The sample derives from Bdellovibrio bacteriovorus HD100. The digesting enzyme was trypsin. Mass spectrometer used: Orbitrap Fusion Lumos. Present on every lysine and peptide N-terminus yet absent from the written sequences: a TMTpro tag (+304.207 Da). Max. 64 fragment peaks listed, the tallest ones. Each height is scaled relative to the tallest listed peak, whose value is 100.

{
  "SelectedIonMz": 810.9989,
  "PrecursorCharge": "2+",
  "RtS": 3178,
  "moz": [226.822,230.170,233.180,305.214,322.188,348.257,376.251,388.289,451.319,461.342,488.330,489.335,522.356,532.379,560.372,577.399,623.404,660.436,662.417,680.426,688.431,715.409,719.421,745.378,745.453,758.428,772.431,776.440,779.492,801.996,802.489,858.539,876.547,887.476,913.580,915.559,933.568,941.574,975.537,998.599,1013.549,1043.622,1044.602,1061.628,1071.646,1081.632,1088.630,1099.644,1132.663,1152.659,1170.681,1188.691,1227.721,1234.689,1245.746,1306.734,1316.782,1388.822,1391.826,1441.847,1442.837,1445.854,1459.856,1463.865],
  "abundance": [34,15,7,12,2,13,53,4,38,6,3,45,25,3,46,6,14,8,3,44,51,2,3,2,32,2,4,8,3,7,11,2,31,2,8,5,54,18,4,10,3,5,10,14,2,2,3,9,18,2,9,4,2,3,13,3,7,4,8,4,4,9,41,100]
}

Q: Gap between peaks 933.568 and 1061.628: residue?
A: The interval measures 128.060 and matches glutamine (Q), residue mass 128.059.

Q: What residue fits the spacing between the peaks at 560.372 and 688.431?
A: Subtraction gives 128.059, which matches the residue mass of glutamine (Q) (128.059).

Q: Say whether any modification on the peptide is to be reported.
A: No modifications to list.

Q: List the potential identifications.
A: ALAQGPVGTAK - firm, 99%

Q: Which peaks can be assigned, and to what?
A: {"451.319": "y1+", "522.356": "y2+", "623.404": "y3+", "680.426": "y4+", "779.492": "y5+", "876.547": "y6+", "933.568": "y7+", "1061.628": "y8+", "1132.663": "y9+", "1245.746": "y10+", "376.251": "b1+", "489.335": "b2+", "560.372": "b3+", "688.431": "b4+", "745.453": "b5+", "941.574": "b7+", "998.599": "b8+", "1099.644": "b9+", "1170.681": "b10+", "662.417": "y4-H2O+", "858.539": "y6-H2O+", "915.559": "y7-H2O+", "1043.622": "y8-H2O+", "1044.602": "y8-NH3+", "1081.632": "b9-H2O+", "1152.659": "b10-H2O+", "348.257": "a1+", "461.342": "a2+", "532.379": "a3+", "660.436": "a4+", "913.580": "a7+", "1071.646": "a9+", "801.996": "p-H2O++", "802.489": "p-NH3++", "305.214": "intact tag"}